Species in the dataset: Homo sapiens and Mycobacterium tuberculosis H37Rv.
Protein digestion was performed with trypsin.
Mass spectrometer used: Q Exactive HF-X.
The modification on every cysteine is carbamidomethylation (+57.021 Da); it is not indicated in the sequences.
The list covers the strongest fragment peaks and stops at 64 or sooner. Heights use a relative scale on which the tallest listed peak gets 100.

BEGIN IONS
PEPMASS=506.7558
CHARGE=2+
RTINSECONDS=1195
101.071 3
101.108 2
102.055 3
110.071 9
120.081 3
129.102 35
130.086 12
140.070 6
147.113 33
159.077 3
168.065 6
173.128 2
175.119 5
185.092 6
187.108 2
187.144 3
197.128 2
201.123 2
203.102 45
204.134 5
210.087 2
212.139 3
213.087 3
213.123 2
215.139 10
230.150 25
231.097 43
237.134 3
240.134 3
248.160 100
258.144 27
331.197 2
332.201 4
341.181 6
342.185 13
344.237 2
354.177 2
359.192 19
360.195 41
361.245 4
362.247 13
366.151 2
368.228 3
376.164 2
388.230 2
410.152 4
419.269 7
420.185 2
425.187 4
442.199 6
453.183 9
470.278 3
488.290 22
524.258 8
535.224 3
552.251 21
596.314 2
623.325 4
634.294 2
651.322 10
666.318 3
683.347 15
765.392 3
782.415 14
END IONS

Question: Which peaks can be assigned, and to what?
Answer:
368.228  y3
596.314  y5
683.347  y6
782.415  y7
231.097  b2
666.318  y6-NH3
765.392  y7-NH3
213.087  b2-H2O
203.102  a2
366.151  internal NNH
453.183  internal SNNH
102.055  immonium E
110.071  immonium H

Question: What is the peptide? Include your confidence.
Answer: TEVSNNHVL, 99%

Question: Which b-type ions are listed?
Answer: b2.